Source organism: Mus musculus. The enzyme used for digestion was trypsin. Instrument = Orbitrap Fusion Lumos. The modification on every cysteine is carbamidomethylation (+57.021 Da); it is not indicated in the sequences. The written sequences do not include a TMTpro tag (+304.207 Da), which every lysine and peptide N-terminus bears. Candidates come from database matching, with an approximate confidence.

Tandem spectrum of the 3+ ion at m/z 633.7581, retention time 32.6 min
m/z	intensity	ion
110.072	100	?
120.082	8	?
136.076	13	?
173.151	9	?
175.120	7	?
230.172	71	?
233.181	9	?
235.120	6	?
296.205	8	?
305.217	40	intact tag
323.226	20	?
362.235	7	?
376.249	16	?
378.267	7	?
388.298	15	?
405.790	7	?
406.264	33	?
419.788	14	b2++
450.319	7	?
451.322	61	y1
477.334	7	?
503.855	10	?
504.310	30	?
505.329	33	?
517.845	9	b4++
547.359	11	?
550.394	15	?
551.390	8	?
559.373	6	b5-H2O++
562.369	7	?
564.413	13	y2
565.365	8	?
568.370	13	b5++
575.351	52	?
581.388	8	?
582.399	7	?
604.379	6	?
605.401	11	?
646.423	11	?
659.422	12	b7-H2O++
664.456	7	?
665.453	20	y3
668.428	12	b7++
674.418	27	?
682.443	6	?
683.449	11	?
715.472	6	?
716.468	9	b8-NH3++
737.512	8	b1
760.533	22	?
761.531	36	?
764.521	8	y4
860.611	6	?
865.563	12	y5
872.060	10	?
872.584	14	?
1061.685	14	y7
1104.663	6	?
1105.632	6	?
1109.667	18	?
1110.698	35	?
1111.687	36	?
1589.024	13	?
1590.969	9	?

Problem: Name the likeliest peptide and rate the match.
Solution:
1. KTPVTVTLK 0.99

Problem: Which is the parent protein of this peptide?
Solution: Hypoxia up-regulated protein 1 (Hyou1, Q9JKR6), residues 67 to 75.